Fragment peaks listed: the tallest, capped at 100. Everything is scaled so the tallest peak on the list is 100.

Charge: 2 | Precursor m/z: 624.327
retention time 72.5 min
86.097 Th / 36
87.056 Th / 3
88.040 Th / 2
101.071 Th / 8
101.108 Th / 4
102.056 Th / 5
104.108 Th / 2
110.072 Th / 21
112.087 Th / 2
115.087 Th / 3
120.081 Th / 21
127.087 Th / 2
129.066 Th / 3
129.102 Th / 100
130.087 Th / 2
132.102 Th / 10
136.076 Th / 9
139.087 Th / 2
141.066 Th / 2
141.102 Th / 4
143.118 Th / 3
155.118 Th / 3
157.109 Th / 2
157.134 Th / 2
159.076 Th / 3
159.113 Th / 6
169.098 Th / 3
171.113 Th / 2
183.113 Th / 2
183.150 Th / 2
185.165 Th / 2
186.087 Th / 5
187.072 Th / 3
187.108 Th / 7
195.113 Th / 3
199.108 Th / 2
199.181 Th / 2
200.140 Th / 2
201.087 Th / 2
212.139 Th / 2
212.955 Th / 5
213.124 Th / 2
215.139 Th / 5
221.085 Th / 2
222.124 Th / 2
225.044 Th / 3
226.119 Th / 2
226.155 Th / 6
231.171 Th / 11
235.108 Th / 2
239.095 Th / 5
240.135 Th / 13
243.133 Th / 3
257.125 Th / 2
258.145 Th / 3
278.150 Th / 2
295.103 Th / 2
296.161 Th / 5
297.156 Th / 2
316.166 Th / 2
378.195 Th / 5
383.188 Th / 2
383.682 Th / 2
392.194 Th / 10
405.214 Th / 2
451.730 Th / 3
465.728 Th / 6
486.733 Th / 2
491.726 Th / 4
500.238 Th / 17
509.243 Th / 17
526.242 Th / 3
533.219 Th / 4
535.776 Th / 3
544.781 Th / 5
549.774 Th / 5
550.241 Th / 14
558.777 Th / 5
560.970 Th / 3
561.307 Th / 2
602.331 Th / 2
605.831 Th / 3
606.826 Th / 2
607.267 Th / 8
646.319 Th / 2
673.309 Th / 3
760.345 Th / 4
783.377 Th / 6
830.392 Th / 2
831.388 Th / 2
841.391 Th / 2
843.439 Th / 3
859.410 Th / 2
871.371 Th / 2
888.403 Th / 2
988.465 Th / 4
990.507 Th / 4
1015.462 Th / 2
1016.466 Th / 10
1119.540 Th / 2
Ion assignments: 132.102 = y1 +L, 231.171 = y2 +V, 602.331 = y5 +HFS, 843.439 = y8 +GPS, 990.507 = y9 +F, 1119.540 = y10 +E, 258.145 = b2 +KE, 405.214 = b3 +F, 646.319 = b6 +GPS, 783.377 = b7 +H, 392.194 = b7 2+, 465.728 = b8 2+ +F, 509.243 = b9 2+ +S, 558.777 = b10 2+ +V, 240.135 = b2-H2O, 383.188 = b7-H2O 2+, 383.682 = b7-NH3 2+, 500.238 = b9-H2O 2+, 549.774 = b10-H2O 2+, 101.108 = a1, 86.097 = imm L/I, 102.056 = imm E, 110.072 = imm H, 120.081 = imm F
Proposed peptide: KEFGPSHFSVL [confident]
Modified residues: none; Elemental formula: C59H86N14O16; Monoisotopic mass: 1246.6346 Da; Matched intensity: 38%; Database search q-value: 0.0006; Protein: Probable glutathione peroxidase 8 (GPX8, Q8TED1); Species: Homo sapiens; Stretches of unproven order: G4-S6

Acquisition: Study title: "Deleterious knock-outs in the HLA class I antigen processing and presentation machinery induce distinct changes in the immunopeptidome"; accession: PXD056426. Biological source: Homo sapiens. The sample: strain: HAP1; material: cultured cells; extract: HLA class I immunopeptides (W6/32 immunoprecipitation). The workflow contained no protease digestion step. Fragment spectra were generated by HCD and measured on Q Exactive HF.